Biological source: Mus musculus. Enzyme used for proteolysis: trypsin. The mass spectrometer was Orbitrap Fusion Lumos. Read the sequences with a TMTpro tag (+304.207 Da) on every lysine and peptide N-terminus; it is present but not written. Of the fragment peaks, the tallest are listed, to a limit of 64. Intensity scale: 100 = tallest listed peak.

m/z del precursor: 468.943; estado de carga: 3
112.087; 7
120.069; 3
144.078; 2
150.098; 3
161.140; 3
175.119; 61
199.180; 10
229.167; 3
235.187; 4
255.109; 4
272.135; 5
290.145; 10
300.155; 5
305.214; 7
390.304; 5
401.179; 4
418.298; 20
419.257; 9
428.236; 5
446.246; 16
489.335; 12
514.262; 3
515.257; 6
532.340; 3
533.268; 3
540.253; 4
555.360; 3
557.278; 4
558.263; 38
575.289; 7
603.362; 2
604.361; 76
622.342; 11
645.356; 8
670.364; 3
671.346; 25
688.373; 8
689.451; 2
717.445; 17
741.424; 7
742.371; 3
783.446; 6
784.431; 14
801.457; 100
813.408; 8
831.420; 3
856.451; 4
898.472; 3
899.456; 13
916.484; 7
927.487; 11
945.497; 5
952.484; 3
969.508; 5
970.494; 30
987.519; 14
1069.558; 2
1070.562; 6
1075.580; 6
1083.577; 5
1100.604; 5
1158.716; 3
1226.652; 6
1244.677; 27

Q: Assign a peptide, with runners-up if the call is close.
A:
1. LADLIERDR (high, 99%)

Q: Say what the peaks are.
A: Imm-R-NH3 at 112.087 | y1 at 175.119 | y2-H2O at 272.135 | y2 at 290.145 | internal ADL at 300.155 | whole tag at 305.214 | a1 at 390.304 | internal ERD at 401.179 | b1 at 418.298 | y3-H2O at 428.236 | y3 at 446.246 | b2 at 489.335 | internal IERD at 514.262 | y4-H2O at 557.278 | y4-NH3 at 558.263 | y4 at 575.289 | b3 at 604.361 | y5-H2O at 670.364 | y5-NH3 at 671.346 | y5 at 688.373 | a4 at 689.451 | b4 at 717.445 | y6-H2O at 783.446 | y6-NH3 at 784.431 | y6 at 801.457 | y7-H2O at 898.472 | y7-NH3 at 899.456 | y7 at 916.484 | y8-H2O at 969.508 | y8-NH3 at 970.494 | y8 at 987.519

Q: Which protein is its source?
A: Aldehyde dehydrogenase, mitochondrial (Aldh2, P47738), residues 110 to 118.

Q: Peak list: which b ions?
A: b1, b2, b3 and b4.

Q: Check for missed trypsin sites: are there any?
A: 1 (after R7).